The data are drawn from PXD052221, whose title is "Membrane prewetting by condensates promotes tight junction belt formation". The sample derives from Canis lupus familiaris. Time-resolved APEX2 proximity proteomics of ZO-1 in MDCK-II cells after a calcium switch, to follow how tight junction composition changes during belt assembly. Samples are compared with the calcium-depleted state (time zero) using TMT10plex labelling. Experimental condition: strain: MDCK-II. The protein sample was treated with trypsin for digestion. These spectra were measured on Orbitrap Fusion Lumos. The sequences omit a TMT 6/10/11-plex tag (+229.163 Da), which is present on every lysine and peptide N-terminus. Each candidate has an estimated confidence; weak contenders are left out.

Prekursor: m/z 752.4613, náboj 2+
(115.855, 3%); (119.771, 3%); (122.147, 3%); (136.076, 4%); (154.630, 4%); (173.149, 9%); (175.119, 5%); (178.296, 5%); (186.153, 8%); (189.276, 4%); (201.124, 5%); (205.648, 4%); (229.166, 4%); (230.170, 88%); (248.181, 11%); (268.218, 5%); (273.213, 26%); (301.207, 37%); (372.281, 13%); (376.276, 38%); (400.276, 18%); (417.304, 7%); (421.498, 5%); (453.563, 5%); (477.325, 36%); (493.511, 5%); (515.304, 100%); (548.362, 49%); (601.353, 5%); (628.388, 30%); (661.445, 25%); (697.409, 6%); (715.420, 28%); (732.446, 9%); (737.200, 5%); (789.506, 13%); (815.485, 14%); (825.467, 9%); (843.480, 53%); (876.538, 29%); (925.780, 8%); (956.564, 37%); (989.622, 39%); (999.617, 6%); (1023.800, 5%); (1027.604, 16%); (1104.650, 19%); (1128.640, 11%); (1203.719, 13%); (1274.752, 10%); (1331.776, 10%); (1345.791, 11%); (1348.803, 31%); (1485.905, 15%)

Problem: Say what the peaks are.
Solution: y1 +K 376.276 | y2 +T 477.325 | y3 +A 548.362 | y4 +I 661.445 | y5 +Q 789.506 | y6 +S 876.538 | y7 +L 989.622 | y8 +D 1104.650 | y9 +V 1203.719 | b1 +A 301.207 | b2 +V 400.276 | b3 +D 515.304 | b4 +L 628.388 | b5 +S 715.420 | b6 +Q 843.480 | b7 +I 956.564 | b8 +A 1027.604 | b9 +T 1128.640 | b5-H2O 697.409 | b6-H2O 825.467 | a1 273.213 | a2 372.281 | a6 815.485 | LS internal 201.124 | tag ion 230.170

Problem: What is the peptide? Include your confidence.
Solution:
1. AVDLSQIATK [0.99]

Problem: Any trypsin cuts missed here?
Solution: None present.

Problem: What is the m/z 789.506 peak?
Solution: For m/z 789.506, the assignment is y5: the last 5 residues (QIATK), charge 1+.